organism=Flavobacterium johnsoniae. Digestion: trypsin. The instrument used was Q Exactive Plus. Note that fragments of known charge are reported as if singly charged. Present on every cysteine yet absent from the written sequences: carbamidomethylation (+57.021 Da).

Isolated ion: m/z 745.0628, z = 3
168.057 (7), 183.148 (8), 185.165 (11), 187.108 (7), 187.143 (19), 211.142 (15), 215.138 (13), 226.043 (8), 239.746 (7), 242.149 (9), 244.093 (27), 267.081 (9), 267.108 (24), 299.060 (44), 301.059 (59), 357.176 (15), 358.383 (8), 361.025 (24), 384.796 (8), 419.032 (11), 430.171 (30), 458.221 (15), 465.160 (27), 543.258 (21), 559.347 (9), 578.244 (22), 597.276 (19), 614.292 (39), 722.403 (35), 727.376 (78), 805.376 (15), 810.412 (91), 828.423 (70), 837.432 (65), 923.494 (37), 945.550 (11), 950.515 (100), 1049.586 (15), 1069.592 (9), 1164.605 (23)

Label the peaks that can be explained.
y_3++ (187.143), int(LT) (215.138), int(LQ) (242.149), int(QD) (244.093), b_2 (267.108), int(LQD) (357.176), b_3 (430.171), int(TLQD) (458.221), int(DYDA) (465.160), b_4 (543.258), y_5 (559.347), b_5 (614.292), y_6 (722.403), b_6 (727.376), b_7-H2O (810.412), b_7 (828.423), y_7 (837.432), b_8-H2O (923.494), y_8 (950.515), y_9 (1049.586), y_10 (1164.605)

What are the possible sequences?
EHYIALTLQDVIDYDAILK
Confidence in the match: 0.98
Also possible: none in contention

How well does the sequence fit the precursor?
Using the theoretical m/z of 745.0632, one obtains an error of -0.6 ppm.

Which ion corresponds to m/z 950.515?
At m/z 950.515 the ion is y_8, which denotes the last 8 residues (IDYDAILK), charge 1+.

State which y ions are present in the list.
y3, y5, y6, y7, y8, y9 and y10.